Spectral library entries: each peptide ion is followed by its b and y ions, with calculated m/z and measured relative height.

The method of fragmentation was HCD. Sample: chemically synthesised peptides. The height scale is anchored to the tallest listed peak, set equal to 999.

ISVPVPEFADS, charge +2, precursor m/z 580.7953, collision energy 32
106.050 380 "y1"
201.123 310 "b2"
221.077 569 "y2"
292.114 50 "y3"
300.192 60 "b3"
397.245 250 "b4"
439.182 180 "y4"
496.313 120 "b5"
665.278 999 "y6"
722.408 120 "b7"
764.346 50 "y7"
861.399 70 "y8"

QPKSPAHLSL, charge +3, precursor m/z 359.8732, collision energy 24
110.071 434 "immonium H"
132.102 999 "y1"
219.134 782 "y2"
319.187 261 "y6²⁺"
332.218 87 "y3"
373.701 87 "b7²⁺"
430.243 87 "b8²⁺"
469.277 87 "y4"
473.759 348 "b9²⁺"
475.277 217 "y9²⁺"
540.314 130 "y5"
637.367 304 "y6"
724.399 87 "y7"

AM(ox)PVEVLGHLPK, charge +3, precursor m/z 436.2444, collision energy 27
147.113 30 "y1"
219.080 310 "b2"
244.166 300 "y2"
247.658 20 "y4²⁺"
276.169 20 "y5²⁺"
332.711 30 "y6²⁺"
357.250 60 "y3"
382.245 20 "y7²⁺"
446.766 30 "y8²⁺"
494.309 30 "y4"
496.300 60 "y9²⁺"
544.244 30 "b5"
544.827 999 "y10²⁺"
551.330 210 "y5"
618.344 20 "y11²⁺"
643.312 20 "b6"
664.414 160 "y6"
763.482 110 "y7"
892.525 320 "y8"
991.594 70 "y9"

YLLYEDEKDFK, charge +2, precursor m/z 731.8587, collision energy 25
147.113 80 "y1"
277.155 999 "b2"
294.181 639 "y2"
390.239 340 "b3"
409.208 60 "y3"
537.243 90 "y8²⁺"
537.303 50 "y4"
553.302 30 "b4"
585.272 20 "b9²⁺"
593.785 819 "y9²⁺"
650.327 210 "y10²⁺"
666.346 90 "y5"
682.345 30 "b5"
781.373 150 "y6"
797.372 30 "b6"
910.415 360 "y7"
926.414 20 "b7"
1054.509 20 "b8"
1073.479 829 "y8"
1169.536 470 "b9"
1186.563 729 "y9"
1299.647 20 "y10"
1316.604 60 "b10"

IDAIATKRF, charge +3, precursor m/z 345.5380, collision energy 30
166.086 30 "y1"
229.118 20 "b2"
276.169 40 "y4²⁺"
300.155 110 "b3"
311.687 150 "y5²⁺"
322.187 40 "y2"
368.229 160 "y6²⁺"
403.748 60 "y7²⁺"
450.282 90 "y3"
461.261 130 "y8²⁺"
551.330 310 "y4"
622.367 999 "y5"
735.451 210 "y6"

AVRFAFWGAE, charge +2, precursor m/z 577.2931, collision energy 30
148.060 999 "y1"
171.113 20 "b2"
219.098 330 "y2"
276.119 110 "y3"
327.214 60 "b3"
439.737 30 "b7²⁺"
462.198 120 "y4"
468.248 210 "b8²⁺"
503.767 50 "b9²⁺"
545.319 130 "b5"
609.267 30 "y5"
692.388 370 "b6"
878.467 400 "b7"
935.489 529 "b8"
983.473 40 "y8"
1006.526 290 "b9"

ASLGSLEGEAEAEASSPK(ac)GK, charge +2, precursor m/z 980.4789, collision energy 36
147.113 10 "y1"
159.076 40 "b2"
204.134 90 "y2"
272.160 10 "b3"
329.182 40 "b4"
374.240 130 "y3"
416.214 30 "b5"
471.293 999 "y4"
558.325 260 "y5"
645.357 190 "y6"
716.394 190 "y7"
845.436 110 "y8"
916.473 140 "y9"
1045.516 80 "y10"
1116.553 110 "y11"
1245.596 10 "y12"
1302.617 130 "y13"
1431.660 50 "y14"
1544.744 10 "y15"

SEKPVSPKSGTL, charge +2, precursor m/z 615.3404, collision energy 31
132.102 10 "y1"
217.082 60 "b2"
233.150 10 "y2"
345.177 50 "b3"
442.230 30 "b4"
443.256 70 "y9²⁺"
505.298 30 "y5"
507.303 240 "y10²⁺"
541.298 40 "b5"
549.793 10 "b11²⁺"
602.351 310 "y6"
628.330 40 "b6"
689.383 220 "y7"
788.451 60 "y8"
853.478 20 "b8"
885.504 999 "y9"
1013.599 30 "y10"

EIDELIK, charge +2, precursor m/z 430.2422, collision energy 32
147.113 999 "y1"
243.134 90 "b2"
260.197 919 "y2"
358.161 350 "b3"
365.721 50 "y6²⁺"
617.350 979 "y5"
730.435 70 "y6"

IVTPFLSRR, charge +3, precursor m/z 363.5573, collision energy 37
175.119 839 "y1"
209.630 10 "y3²⁺"
213.160 140 "b2"
266.172 60 "y4²⁺"
331.220 20 "y2"
339.706 170 "y5²⁺"
388.232 999 "y6²⁺"
418.252 150 "y3"
438.756 190 "y7²⁺"
488.290 50 "y8²⁺"
531.336 160 "y4"
678.405 180 "y5"
758.445 150 "b7"
775.457 100 "y6"

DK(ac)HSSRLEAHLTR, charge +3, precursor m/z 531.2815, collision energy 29
175.119 80 "y1"
263.658 20 "y4²⁺"
286.140 130 "b2"
299.177 50 "y5²⁺"
377.186 50 "b6²⁺"
389.251 60 "y3"
423.199 70 "b3"
498.249 70 "b8²⁺"
526.310 60 "y4"
533.767 20 "b9²⁺"
541.807 110 "y9²⁺"
585.323 569 "y10²⁺"
597.347 70 "y5"
602.297 20 "b10²⁺"
653.852 999 "y11²⁺"
658.839 20 "b11²⁺"
709.363 50 "b12²⁺"
726.389 20 "y6"
738.905 20 "y12²⁺"
839.473 20 "y7"

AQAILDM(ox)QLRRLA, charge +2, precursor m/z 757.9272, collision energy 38
200.103 749 "b2"
271.140 500 "b3"
359.240 500 "y3"
378.746 250 "y6²⁺"
384.224 749 "b4"
452.263 999 "y7²⁺"
497.308 166 "b5"
515.341 83 "y4"
612.335 250 "b6"
656.861 166 "b11²⁺"
722.409 333 "y12²⁺"
756.484 83 "y6"

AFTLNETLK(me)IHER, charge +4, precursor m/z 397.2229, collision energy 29
175.119 140 "y1"
219.113 80 "b2"
304.162 30 "y2"
320.160 10 "b3"
348.711 60 "y5²⁺"
405.253 100 "y6²⁺"
422.910 10 "y10³⁺"
441.220 100 "y3"
455.777 240 "y7²⁺"
520.298 190 "y8²⁺"
554.305 130 "y4"
577.320 999 "y9²⁺"
633.862 270 "y10²⁺"
684.386 100 "y11²⁺"
696.415 80 "y5"
809.499 40 "y6"
910.547 50 "y7"

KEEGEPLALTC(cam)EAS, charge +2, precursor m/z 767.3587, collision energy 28
106.050 100 "y1"
177.087 170 "y2"
258.145 70 "b2"
306.130 110 "y3"
387.187 90 "b3"
427.716 170 "b8²⁺"
466.160 240 "y4"
484.258 220 "b9²⁺"
534.782 260 "b10²⁺"
567.208 250 "y5"
573.251 879 "b5"
614.798 60 "b11²⁺"
679.319 190 "b12²⁺"
680.292 90 "y6"
714.837 130 "b13²⁺"
751.329 70 "y7"
783.388 509 "b7"
854.425 899 "b8"
961.466 290 "y9"
967.509 999 "b9"
1068.557 450 "b10"
1228.588 100 "b11"
1357.630 70 "b12"